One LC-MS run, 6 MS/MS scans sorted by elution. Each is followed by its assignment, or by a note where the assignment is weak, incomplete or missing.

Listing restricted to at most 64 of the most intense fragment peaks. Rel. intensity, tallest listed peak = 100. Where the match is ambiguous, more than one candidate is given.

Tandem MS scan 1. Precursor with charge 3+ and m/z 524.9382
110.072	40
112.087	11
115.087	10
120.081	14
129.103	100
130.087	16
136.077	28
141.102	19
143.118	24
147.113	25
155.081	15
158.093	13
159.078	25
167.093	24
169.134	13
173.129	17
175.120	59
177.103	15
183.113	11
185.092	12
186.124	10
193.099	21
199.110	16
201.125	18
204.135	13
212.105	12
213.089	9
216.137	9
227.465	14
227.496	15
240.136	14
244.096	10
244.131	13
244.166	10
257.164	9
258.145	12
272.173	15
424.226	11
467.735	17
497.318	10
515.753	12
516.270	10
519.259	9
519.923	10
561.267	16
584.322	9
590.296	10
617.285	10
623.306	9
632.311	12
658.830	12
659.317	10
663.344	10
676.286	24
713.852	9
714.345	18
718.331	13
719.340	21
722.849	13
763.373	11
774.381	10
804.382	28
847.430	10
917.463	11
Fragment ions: 175.120 y1 +R | 561.267 y4 +E[Carbamidomethyl]AE | 676.286 y5 +D | 804.382 y6 +K | 917.463 y7 +I | 623.306 y10^2 +QEA | 658.830 y11^2 +A | 722.849 y12^2 +Q | 257.164 b2 +KQ | 158.093 y1-NH3 | 713.852 y12-H2O^2 | 714.345 y12-NH3^2 | 240.136 b2-NH3 | 519.259 precursor-NH3^3 | 112.087 R-NH3 immonium
First choice: KQAQEAIKDE[Carbamidomethyl]AER
Certainty: 35%
Competing matches: KQAQEAIKDEAE[Carbamidomethyl]R (35%)

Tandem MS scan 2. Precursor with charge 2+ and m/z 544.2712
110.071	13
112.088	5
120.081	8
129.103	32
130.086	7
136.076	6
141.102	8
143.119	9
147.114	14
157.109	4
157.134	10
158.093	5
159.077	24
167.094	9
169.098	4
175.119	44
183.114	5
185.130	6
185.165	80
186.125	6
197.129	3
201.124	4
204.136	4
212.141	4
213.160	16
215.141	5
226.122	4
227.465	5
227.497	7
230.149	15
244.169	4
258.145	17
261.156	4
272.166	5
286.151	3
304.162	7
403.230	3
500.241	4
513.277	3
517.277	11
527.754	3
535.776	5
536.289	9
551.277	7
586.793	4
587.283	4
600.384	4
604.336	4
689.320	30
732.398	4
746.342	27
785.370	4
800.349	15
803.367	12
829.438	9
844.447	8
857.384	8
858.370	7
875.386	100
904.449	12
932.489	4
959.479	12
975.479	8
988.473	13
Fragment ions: 175.119 y1 +R | 304.162 y2 +E | 403.230 y3 +V | 517.277 y4 +N | 689.320 y5 +D[Carbamidomethyl] | 746.342 y6 +G | 875.386 y7 +E | 988.473 y8 +I | 213.160 b2 +VI | 157.109 y1-H2O | 158.093 y1-NH3 | 286.151 y2-H2O | 500.241 y4-NH3 | 857.384 y7-H2O | 185.165 a2 | 112.088 R-NH3 immonium
First choice: VIEGD[Carbamidomethyl]NVER
Certainty: 75%

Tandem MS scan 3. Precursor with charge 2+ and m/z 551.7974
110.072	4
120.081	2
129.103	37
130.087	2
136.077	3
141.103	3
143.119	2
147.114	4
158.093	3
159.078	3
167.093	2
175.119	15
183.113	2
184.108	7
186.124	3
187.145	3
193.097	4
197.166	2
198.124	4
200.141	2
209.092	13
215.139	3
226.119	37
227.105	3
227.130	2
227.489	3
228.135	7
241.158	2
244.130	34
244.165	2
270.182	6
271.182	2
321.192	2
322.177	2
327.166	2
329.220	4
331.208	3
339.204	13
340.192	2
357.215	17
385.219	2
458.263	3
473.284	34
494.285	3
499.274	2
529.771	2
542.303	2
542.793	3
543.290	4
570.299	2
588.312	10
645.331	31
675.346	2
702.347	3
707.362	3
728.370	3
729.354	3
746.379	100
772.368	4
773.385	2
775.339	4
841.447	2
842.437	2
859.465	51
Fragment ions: 175.119 y1 +R | 473.284 y4 +ANI | 588.312 y5 +N[Deamidated] | 645.331 y6 +G | 746.379 y7 +T | 859.465 y8 +I | 494.285 y9^2 +K | 244.130 b2 +DK | 357.215 b3 +I | 458.263 b4 +T | 158.093 y1-NH3 | 385.219 y3-NH3 | 728.370 y7-H2O | 729.354 y7-NH3 | 841.447 y8-H2O | 842.437 y8-NH3 | 226.119 b2-H2O | 227.105 b2-NH3 | 339.204 b3-H2O | 329.220 a3 | 542.793 precursor-H2O^2 | 159.078 int(TG) | 187.145 int(IT-CO) | 200.141 int(NI-CO) | 215.139 int(IT) | 228.135 int(NI)
First choice: DKITGN[Deamidated]ANIR
Certainty: 99%

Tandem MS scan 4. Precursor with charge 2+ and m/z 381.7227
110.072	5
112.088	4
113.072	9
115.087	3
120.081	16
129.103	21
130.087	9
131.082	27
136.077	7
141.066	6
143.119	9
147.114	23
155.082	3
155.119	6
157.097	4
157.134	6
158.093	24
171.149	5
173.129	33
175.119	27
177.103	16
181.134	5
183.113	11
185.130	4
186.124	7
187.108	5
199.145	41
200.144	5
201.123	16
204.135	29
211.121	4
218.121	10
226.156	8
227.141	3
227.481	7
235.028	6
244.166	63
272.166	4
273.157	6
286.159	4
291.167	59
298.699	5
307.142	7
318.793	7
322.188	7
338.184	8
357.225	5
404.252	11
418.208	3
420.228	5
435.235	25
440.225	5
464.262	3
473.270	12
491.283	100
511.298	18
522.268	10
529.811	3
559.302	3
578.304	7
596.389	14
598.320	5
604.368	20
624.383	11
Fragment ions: 147.114 y1 +K | 204.135 y2 +G | 291.167 y3 +S | 404.252 y4 +L | 491.283 y5 +S | 604.368 y6 +I | 129.103 y1-H2O | 130.087 y1-NH3 | 186.124 y2-H2O | 187.108 y2-NH3 | 273.157 y3-H2O | 473.270 y5-H2O | 598.320 b6-H2O | 131.082 a1 | 244.166 a2 | 173.129 int(IS-CO) | 183.113 int(IS-H2O) | 201.123 int(IS)
First choice: [Carbamidomethyl]-TISLSGK
Certainty: 85%

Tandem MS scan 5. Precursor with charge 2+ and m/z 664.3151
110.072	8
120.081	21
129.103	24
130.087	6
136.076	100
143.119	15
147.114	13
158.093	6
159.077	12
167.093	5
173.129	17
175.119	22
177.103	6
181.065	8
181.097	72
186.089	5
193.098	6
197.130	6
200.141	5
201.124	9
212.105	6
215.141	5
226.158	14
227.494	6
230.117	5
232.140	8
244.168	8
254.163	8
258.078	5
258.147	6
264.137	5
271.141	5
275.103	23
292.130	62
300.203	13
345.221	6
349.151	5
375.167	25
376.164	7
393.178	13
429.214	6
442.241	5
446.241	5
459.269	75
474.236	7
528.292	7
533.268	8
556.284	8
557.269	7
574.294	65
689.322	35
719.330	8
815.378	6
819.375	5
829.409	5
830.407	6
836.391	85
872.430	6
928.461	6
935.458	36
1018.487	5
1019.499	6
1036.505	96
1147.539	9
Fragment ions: 175.119 y1 +R | 232.140 y2 +G | 345.221 y3 +I | 459.269 y4 +N | 574.294 y5 +N[Deamidated] | 689.322 y6 +D | 836.391 y7 +F | 935.458 y8 +V | 1036.505 y9 +T | 292.130 b2 +YQ | 393.178 b3 +T | 158.093 y1-NH3 | 442.241 y4-NH3 | 557.269 y5-NH3 | 1018.487 y9-H2O | 1147.539 y10-NH3 | 275.103 b2-NH3 | 375.167 b3-H2O | 474.236 b4-H2O | 264.137 a2 | 173.129 int(TV-CO) | 201.124 int(TV) | 120.081 F immonium | 136.076 Y immonium | 1019.499 y9-H2O 13C
First choice: YQTVFDN[Deamidated]NIGR
Certainty: 98%

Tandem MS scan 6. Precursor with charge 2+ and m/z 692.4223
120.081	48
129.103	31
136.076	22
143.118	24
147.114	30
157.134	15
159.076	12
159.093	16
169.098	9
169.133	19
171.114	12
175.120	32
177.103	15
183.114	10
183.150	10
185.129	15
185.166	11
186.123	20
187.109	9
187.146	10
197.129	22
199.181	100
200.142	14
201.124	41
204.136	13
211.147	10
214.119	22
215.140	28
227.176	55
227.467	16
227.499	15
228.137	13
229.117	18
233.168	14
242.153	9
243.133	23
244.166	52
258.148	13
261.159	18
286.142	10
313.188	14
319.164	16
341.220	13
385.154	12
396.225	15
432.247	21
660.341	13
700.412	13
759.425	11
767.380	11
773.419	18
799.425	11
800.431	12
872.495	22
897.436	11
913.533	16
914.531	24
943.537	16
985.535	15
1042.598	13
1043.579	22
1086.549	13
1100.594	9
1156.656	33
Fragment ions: 147.114 y1 +K | 244.166 y2 +P | 913.533 y8 | 1042.598 y9 +E | 227.176 b2 +LI | 129.103 y1-H2O | 199.181 a2 | 914.531 y8 13C
First choice: LILETLENVLPK isolated at M+2
Certainty: 65%

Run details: The protease used was trypsin. MS/MS on Q Exactive HF, fragmentation by HCD.